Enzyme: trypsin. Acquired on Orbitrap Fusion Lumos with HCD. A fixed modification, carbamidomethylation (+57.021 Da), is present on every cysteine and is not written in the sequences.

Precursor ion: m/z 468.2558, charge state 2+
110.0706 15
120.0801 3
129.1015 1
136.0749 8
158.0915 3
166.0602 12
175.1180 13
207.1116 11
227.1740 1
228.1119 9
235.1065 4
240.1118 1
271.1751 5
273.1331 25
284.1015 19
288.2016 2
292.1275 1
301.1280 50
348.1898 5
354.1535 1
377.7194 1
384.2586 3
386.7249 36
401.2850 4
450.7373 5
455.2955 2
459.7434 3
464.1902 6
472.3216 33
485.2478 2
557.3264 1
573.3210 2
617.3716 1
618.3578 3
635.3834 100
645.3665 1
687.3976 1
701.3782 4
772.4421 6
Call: YHYALLR
Reliability: 0.99
Modifications: none
Explained intensity: 84%
Cleavages seen: 6 of 6
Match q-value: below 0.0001
Residues whose order the peaks leave open: none
Assignments:
immonium H: 110.0706
immonium Y: 136.0749
y1-NH3+: 158.0915
y1+: 175.1180
internal YA-CO: 207.1116
internal LL: 227.1740
internal YA: 235.1065
y2-NH3+: 271.1751
a2+: 273.1331
y2+: 288.2016
b2+: 301.1280
internal YAL: 348.1898
y3-NH3+: 384.2586
y6++: 386.7249
y3+: 401.2850
y4-NH3+: 455.2955
precursor-NH3++: 459.7434
b3+: 464.1902
y4+: 472.3216
internal HYAL: 485.2478
y5-NH3+: 618.3578
y5+: 635.3834
y6+: 772.4421